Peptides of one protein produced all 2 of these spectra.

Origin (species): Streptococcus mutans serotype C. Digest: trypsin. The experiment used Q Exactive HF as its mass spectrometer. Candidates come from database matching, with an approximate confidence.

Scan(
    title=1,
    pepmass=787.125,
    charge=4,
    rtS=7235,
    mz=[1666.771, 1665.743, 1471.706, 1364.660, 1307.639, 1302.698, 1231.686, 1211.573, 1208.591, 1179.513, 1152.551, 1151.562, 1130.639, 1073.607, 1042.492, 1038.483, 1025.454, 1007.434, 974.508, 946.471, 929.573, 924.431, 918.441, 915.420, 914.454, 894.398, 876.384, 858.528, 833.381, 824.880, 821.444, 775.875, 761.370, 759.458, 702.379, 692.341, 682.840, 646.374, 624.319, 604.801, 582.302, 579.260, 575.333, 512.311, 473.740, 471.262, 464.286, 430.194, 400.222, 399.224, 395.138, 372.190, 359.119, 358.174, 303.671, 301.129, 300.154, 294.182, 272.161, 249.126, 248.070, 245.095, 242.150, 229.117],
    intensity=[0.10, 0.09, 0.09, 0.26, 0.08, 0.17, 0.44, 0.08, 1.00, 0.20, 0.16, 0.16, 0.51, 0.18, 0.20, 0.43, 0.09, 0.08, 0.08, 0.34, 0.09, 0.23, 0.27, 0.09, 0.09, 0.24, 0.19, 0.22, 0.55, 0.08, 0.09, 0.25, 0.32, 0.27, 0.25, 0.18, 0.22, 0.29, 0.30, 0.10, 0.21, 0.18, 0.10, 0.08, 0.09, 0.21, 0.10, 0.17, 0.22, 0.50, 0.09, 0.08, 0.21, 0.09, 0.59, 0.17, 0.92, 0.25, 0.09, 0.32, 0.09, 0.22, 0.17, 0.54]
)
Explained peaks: 294.182: y2+ +FK | 464.286: y4+ +GL | 624.319: y5+ +C[Carbamidomethyl] | 761.370: y6+ +H | 924.431: y7+ +Y | 1038.483: y8+ +N | 1151.562: y9+ +L | 1208.591: y10+ +G | 604.801: y10++ | 1307.639: y11+ +V | 1364.660: y12+ +G | 682.840: y12++ | 775.875: y14++ +GE | 1665.743: y15+ +N[Deamidated] | 833.381: y15++ | 918.441: y17++ +GI | 272.161: b3+ +LAS | 579.260: b5+ +C[Carbamidomethyl]F | 692.341: b6+ +I | 894.398: b8+ +DS | 1025.454: b9+ +M | 824.880: y15-NH3++ | 876.384: b8-H2O+ | 1007.434: b9-H2O+ | 1179.513: b11-H2O+ | 229.117: int(ID) | 248.070: int(SC[Carbamidomethyl]) | 301.129: int(YH) | 359.119: int(N[Deamidated]GEG) | 395.138: int(SC[Carbamidomethyl]F) | 399.224: int(LGIN[Deamidated])
Possible identities:
  LASC[Carbamidomethyl]FIDSMATLGIN[Deamidated]GEGVGLNYHC[Carbamidomethyl]GLFK | confident

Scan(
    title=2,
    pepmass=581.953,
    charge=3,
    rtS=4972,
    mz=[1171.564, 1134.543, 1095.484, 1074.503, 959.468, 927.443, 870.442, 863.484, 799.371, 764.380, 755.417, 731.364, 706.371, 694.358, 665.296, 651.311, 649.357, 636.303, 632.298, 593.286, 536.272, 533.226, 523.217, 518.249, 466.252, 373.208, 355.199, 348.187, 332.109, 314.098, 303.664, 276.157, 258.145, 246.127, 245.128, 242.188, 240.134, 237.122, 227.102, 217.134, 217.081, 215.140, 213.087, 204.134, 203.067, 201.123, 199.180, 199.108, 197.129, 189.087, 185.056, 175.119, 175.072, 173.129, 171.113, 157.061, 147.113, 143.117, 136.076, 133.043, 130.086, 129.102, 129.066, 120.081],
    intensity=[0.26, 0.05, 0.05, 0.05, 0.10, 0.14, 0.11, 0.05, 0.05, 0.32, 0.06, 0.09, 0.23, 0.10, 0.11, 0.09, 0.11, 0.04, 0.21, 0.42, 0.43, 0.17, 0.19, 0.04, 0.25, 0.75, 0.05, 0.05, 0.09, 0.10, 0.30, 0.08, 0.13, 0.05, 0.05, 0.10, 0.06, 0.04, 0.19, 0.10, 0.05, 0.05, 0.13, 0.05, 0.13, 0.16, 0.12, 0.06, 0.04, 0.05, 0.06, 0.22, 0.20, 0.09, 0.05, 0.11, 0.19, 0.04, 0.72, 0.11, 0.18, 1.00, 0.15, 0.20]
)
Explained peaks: 147.113: y1+ +K | 276.157: y2+ +E | 373.208: y3+ +P | 536.272: y4+ +Y | 649.357: y5+ +I | 764.380: y6+ +D | 927.443: y7+ +Y | 1074.503: y8+ +F | 1171.564: y9+ +P | 203.067: b2+ +N[Deamidated]S | 332.109: b3+ +E | 1095.484: b9+ | 799.371: b13++ | 129.102: y1-H2O+ | 130.086: y1-NH3+ | 258.145: y2-H2O+ | 355.199: y3-H2O+ | 185.056: b2-H2O+ | 314.098: b3-H2O+ | 175.072: a2+ | 189.087: int(SE-CO) | 199.108: int(PE-CO) | 217.081: int(SE) | 217.134: int(PF-CO) | 227.102: int(PE) | 242.188: int(LK) | 245.128: int(PF) | 523.217: int(PFYD) | 636.303: int(PFYDI) | 120.081: immonium F | 136.076: immonium Y
Possible identities:
  N[Deamidated]SELKPFYDIYPEK | confident

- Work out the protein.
  Alpha-1,4 glucan phosphorylase (glgP, A0AAX1K2T9).

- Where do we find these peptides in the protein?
  LASCFIDSMATLGINGEGVGLNYHCGLFK (109-137), NSELKPFYDIYPEK (394-407).

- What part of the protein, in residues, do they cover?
  43 of its 758 residues (6%).